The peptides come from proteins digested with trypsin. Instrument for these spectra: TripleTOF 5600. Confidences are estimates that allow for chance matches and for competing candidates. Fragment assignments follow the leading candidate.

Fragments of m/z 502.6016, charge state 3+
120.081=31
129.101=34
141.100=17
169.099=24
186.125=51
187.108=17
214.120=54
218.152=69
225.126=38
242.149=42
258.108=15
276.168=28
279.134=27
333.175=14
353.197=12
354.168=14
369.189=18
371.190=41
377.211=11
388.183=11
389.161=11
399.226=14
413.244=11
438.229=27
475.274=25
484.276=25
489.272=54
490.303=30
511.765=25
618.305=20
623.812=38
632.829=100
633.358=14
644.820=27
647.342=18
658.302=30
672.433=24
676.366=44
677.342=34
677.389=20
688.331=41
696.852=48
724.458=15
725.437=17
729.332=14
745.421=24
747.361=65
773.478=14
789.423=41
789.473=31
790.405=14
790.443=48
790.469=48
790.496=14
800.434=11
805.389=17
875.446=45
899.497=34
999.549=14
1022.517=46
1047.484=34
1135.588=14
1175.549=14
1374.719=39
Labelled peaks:
218.152 → y2 +AK
333.175 → y3 +D
489.272 → y5 +GV
618.305 → y6 +E
747.361 → y7 +E
875.446 → y8 +K
438.229 → y8²⁺
1022.517 → y9 +F
511.765 → y9²⁺
1135.588 → y10 +L
632.829 → y11²⁺ +E
696.852 → y12²⁺ +Q
242.149 → b2 +LQ
371.190 → b3 +E
484.276 → b4 +L
644.820 → b11²⁺
129.101 → y1-H2O
729.332 → y7-H2O
623.812 → y11-H2O²⁺
688.331 → y12-NH3²⁺
225.126 → b2-NH3
354.168 → b3-NH3
258.108 → internal-QE
276.168 → internal-FK
120.081 → imm. F
First choice: LQELFKEEGVDAK, high, 99%
PTMs: none
Formula: C67H108N16O23
Calculated mass: 1504.7773 Da
Mass error: +3.7 ppm
Intensity explained: 49%
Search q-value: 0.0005
Precursor neutral mass: 1504.783 Da